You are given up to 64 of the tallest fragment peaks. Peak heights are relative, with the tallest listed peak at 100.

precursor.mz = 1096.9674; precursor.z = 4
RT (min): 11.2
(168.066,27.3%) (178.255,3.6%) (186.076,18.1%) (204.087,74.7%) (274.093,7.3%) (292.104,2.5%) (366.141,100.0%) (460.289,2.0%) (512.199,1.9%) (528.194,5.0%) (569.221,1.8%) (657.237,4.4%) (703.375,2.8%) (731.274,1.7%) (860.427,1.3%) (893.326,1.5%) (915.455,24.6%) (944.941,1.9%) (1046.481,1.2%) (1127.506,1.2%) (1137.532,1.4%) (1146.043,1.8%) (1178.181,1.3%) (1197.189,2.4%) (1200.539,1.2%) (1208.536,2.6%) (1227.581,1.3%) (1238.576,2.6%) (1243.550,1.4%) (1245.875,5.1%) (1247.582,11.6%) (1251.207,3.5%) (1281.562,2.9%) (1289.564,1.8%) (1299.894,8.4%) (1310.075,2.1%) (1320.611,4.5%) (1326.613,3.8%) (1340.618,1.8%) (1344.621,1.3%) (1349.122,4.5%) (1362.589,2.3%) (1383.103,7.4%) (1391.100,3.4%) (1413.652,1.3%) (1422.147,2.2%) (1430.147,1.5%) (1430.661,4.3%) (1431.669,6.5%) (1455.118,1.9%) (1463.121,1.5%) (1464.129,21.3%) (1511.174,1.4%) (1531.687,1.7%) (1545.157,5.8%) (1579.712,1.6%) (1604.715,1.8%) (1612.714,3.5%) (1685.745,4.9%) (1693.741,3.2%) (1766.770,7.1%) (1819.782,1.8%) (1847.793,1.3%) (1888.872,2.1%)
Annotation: nothing assigned
Top hit: unknown

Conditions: Species of origin: Homo sapiens. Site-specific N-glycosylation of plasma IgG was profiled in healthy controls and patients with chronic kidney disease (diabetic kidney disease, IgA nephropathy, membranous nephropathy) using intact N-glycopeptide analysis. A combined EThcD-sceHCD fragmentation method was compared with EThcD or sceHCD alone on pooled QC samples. Enzymatic digestion was performed using trypsin. Note that the data were acquired on Orbitrap Fusion Lumos with HCD fragmentation.